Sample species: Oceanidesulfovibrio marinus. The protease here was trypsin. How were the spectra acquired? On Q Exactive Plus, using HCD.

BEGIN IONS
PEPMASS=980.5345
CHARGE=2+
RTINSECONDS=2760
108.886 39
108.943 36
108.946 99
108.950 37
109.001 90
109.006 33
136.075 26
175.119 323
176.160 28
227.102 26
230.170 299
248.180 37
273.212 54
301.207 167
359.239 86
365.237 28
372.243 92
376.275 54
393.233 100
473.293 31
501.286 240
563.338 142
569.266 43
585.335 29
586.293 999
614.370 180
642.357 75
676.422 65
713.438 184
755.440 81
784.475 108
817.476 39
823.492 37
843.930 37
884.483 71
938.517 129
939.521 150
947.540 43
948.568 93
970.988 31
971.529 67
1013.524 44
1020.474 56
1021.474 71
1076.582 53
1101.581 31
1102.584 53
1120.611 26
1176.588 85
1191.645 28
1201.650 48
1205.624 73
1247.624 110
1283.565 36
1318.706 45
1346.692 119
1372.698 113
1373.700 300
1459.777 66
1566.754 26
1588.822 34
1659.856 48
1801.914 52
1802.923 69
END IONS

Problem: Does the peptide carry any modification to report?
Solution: Yes. Present: a TMT 6/10/11-plex tag on the N-terminus.

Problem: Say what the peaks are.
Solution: 175.119 -> y1, 359.239 -> y3, 585.335 -> y5, 642.357 -> y6, 755.440 -> y7, 884.483 -> y8, 1013.524 -> y9, 1176.588 -> y10, 1247.624 -> y11, 1346.692 -> y12, 1459.777 -> y13, 1588.822 -> y14, 1659.856 -> y15, 301.207 -> b1, 372.243 -> b2, 501.286 -> b3, 614.370 -> b4, 713.438 -> b5, 784.475 -> b6, 947.540 -> b7, 1076.582 -> b8, 1205.624 -> b9, 1318.706 -> b10, 273.212 -> a1, 473.293 -> a3, 971.529 -> precursor-H2O++, 227.102 -> PE internal, 136.075 -> imm(Y), 230.170 -> cleaved tag

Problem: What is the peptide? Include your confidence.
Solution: [TMT6plex]-AAEIVAYEELGPEAIR
How sure: very high
Other possibilities: nothing close

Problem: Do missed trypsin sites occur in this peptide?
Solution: There are none.